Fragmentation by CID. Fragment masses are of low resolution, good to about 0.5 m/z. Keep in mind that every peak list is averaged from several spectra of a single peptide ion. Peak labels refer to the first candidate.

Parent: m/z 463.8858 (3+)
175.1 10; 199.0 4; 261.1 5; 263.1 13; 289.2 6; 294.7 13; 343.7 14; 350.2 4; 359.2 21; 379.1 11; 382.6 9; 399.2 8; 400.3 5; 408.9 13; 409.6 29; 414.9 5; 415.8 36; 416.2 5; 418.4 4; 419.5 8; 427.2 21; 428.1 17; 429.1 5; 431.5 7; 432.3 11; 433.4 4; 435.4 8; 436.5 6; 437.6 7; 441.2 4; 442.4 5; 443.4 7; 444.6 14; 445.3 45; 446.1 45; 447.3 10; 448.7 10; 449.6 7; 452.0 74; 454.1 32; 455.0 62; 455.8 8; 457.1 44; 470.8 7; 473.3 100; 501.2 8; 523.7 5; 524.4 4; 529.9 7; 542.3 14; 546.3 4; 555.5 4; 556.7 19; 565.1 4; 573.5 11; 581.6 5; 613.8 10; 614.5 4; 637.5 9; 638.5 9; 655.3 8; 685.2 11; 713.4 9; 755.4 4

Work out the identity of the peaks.
175.1,y1
294.7,y4^2
359.2,y5^2
415.8,y6^2
427.2,b4-18
432.3,y3
433.4,y3+i
445.3,b4
473.3,y7^2
529.9,y8^2
573.5,y9^2

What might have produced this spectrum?
1) EDSLDIERPC(+57.02)R - 0.99